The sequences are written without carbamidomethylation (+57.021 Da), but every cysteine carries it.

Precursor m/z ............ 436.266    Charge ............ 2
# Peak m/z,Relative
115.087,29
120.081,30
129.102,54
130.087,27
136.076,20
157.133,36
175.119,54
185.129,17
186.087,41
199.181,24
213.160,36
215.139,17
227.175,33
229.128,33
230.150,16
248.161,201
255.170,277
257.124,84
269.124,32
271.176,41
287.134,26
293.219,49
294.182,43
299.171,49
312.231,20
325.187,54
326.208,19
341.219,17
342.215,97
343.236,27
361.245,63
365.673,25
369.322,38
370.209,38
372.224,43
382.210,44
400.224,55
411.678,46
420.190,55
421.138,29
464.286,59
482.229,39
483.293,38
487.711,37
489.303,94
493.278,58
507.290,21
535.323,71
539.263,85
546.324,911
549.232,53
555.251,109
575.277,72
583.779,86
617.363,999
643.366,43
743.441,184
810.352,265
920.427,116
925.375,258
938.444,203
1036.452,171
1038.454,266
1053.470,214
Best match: [Formyl]-ILAGGALTK
Probability correct: 80%
Peak annotations: 248.161 (y2) | 361.245 (y3) | 489.303 (y5) | 546.324 (y6) | 617.363 (y7) | 255.170 (b2) | 326.208 (b3) | 129.102 (y1-H2O) | 130.087 (y1-NH3) | 230.150 (y2-H2O) | 343.236 (y3-H2O) | 493.278 (b6-H2O) | 227.175 (a2) | 157.133 (int. LA-CO) | 185.129 (int. LA) | 186.087 (int. AGG) | 215.139 (int. LT) | 257.124 (int. AGGA) | 299.171 (int. LAGG)

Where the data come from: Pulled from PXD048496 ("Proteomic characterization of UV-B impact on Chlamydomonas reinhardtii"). The material is from Chlamydomonas reinhardtii. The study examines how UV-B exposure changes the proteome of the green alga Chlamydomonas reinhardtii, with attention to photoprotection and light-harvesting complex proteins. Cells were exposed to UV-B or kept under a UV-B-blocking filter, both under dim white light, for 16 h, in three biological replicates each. Conditions of this sample: material: cells, membrane-enriched pellet; treatment: UV-B; time: 16 h; medium: High Salt Medium. The digestion used trypsin. Spectra from Q Exactive HF.